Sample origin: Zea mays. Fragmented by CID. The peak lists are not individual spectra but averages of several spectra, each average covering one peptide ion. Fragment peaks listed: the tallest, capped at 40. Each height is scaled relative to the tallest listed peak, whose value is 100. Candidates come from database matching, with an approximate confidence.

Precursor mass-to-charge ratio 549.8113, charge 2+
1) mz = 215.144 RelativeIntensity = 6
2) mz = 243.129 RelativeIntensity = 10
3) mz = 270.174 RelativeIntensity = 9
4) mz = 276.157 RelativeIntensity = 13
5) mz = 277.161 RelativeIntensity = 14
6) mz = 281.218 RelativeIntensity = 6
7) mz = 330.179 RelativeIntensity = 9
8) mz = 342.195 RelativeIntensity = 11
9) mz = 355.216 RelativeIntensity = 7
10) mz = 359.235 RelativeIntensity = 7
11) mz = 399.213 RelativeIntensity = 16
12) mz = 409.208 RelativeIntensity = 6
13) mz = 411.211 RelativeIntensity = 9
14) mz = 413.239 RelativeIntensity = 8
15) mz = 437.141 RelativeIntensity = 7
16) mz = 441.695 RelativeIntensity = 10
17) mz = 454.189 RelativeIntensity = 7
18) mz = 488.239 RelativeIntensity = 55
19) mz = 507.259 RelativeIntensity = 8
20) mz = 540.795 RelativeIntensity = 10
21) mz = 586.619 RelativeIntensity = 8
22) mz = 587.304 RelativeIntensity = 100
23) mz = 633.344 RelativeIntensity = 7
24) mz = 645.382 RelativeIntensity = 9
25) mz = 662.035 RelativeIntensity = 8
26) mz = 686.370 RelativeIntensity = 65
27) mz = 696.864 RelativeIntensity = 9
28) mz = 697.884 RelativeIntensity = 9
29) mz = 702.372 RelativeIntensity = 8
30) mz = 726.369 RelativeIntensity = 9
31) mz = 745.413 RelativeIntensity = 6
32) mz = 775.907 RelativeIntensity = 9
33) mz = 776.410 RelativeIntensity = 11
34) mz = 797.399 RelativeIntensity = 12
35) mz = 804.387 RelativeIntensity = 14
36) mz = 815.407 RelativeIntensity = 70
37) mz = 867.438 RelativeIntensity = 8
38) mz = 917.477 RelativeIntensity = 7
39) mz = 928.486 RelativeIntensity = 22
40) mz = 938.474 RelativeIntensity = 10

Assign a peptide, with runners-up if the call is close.
GIIEVVPDTR - confident

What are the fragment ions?
internal IE at 243.13, y2 at 276.16, internal IEV at 342.20, y7-18(2+) at 399.21, internal VVPD at 411.21, b4 at 413.24, y4 at 488.24, precursor-18(2+) at 540.80, y5 at 587.30, y6 at 686.37, y7-18 at 797.40, y7 at 815.41, y8 at 928.49